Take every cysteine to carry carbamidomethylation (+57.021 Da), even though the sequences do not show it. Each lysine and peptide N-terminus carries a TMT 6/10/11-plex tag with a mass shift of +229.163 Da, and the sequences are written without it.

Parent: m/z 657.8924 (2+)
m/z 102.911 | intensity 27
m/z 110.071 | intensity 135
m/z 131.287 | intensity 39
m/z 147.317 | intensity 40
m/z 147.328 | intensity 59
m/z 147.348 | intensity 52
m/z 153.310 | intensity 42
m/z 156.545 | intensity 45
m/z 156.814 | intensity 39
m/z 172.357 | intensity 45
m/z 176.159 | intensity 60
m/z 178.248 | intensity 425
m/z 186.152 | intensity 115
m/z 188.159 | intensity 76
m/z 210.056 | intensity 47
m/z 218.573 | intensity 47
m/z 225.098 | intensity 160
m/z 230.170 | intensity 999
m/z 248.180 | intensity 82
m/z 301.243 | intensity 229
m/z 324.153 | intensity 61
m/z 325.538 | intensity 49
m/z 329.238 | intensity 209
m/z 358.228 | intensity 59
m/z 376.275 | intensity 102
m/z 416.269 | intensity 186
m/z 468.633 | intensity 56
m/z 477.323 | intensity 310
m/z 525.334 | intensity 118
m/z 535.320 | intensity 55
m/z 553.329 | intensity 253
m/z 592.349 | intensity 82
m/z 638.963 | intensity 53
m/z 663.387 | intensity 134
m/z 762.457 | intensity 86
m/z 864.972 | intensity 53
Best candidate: VSHVADTK (secure, 99%)
Modifications: only the fixed ones | Formula: C52[13C]8H101N13[15N]2O17 | Theoretical neutral mass: 1313.7709 Da | Precursor mass error: -0.5 ppm | Intensity explained: 66% | Protein: Melanoma-associated antigen D2 (MAGED2, Q9UNF1) | Taxon: Homo sapiens | Observed mass: 1313.770 Da
Explained peaks: immonium H = 110.071 | int SH = 225.098 | whole tag = 230.170 | a1 = 301.243 | b1 = 329.238 | y1 = 376.275 | b2 = 416.269 | y2 = 477.323 | a3 = 525.334 | b3-H2O = 535.320 | b3 = 553.329 | y3 = 592.349 | y4 = 663.387 | y5 = 762.457

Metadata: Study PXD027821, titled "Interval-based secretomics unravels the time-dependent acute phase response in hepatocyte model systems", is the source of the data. Sample from Homo sapiens. The sample: material: secretome (cell culture supernatant). The peptides come from proteins digested with trypsin. The instrument was Q Exactive.